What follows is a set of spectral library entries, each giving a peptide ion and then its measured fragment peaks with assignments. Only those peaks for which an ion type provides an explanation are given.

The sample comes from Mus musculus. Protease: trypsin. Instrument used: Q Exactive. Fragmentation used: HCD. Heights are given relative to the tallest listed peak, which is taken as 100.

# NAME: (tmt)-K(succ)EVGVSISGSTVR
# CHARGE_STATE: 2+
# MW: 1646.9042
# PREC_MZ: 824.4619
#mz  Int.  label
158.093  8.7  y1-NH3
175.119  46.7  y1
230.170  100.0  tag ion
257.161  4.1  y2-NH3
274.188  6.3  y2
430.286  3.3  a1
458.281  26.6  b1
519.289  9.4  y5
559.333  13.8  a2
587.324  36.6  b2
606.321  6.8  y6
658.400  9.1  a3
686.395  18.9  b3
743.414  19.2  b4
806.438  9.0  y8
814.488  8.6  a5
815.453  4.1  parent-H2O²⁺
842.483  18.4  b5
911.503  12.9  b6-H2O
929.519  13.3  b6
962.531  18.3  y10
1024.590  3.5  b7-H2O
1042.599  7.0  b7
1061.600  15.6  y11
Confidence: 0.90

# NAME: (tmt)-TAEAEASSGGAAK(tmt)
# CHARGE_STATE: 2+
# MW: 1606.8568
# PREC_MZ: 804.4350
#mz  Int.  label
230.170  100.0  tag ion
303.224  5.5  a1
331.220  24.9  b1
374.260  8.1  a2
376.275  51.8  y1
402.256  21.3  b2
447.312  19.0  y2
531.298  36.1  b3
575.369  5.5  y4
602.335  19.3  b4
632.393  14.7  y5
719.427  14.8  y6
731.378  32.4  b5
795.932  6.9  parent-NH3²⁺
802.413  13.9  b6
806.454  17.7  y7
877.493  7.4  y8
1077.569  6.6  y10
1090.518  6.2  b10
Confidence: 0.99

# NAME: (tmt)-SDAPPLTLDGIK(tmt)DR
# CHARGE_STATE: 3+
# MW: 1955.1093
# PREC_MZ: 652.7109
#mz  Int.  label
112.087  6.9  imm R-NH3
141.102  5.2  int AP-CO
158.092  5.4  y1-NH3
169.097  3.8  int AP
175.119  80.9  y1
230.170  54.6  tag ion
308.197  4.0  int PPL
317.202  10.3  b1
400.745  3.9  y5-NH3²⁺
409.258  97.2  y5²⁺
414.219  4.0  b2-H2O
432.229  100.0  b2
473.292  4.4  int K(tmt)D
475.271  8.6  a3
503.266  96.8  b3
528.372  4.3  int GIK(tmt)
600.318  14.5  b4
630.380  3.6  y9²⁺
637.355  13.7  int PPLTLD
643.399  24.5  int DGIK(tmt)
678.905  8.6  y10²⁺
718.425  3.3  y11-H2O²⁺
727.431  16.2  y11²⁺
762.951  8.5  y12²⁺
782.463  5.2  a6
800.485  4.0  y5-NH3
810.456  8.4  b6
817.509  21.8  y5
891.502  8.3  b13²⁺
893.494  7.7  b7-H2O
911.504  3.3  b7
932.535  7.2  y6
1045.620  3.5  y7
1139.614  11.1  b9
1146.666  5.9  y8
1356.807  5.8  y10
Confidence: 0.99